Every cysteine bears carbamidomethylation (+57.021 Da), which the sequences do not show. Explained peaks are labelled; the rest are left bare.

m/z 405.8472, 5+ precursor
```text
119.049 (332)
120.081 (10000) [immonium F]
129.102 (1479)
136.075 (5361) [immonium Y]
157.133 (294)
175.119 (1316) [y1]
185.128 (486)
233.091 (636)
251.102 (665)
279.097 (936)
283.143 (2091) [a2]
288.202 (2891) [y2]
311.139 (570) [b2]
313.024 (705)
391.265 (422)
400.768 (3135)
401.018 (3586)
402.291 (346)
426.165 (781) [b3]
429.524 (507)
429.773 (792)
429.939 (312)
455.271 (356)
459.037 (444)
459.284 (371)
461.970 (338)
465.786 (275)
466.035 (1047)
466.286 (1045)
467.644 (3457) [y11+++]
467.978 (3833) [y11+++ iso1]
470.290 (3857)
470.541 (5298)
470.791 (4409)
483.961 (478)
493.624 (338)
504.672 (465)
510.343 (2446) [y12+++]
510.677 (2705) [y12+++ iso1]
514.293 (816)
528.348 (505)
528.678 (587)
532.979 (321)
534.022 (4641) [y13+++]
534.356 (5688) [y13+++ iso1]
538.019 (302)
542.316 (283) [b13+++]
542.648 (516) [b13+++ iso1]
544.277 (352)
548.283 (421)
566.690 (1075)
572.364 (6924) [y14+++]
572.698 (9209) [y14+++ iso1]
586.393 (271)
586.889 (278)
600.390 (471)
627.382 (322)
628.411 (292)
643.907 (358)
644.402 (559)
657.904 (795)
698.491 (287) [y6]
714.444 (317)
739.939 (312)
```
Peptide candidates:
1. FYDAKVRYKRALLLLR | secure, 98%
Formula: C96H157N27O21
Monoisotopic mass: 2024.2047 Da
Mass error: -2.5 ppm
Bond coverage: 8 of 15
Protein: Inactive peptidyl-prolyl cis-trans isomerase FKBP6 (FKBP6, O75344)
Residues: 187-202
Taxon: Homo sapiens
Precursor neutral mass: 2024.200 Da

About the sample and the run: Species sampled: Homo sapiens. enzyme=trypsin. Fragmentation = HCD.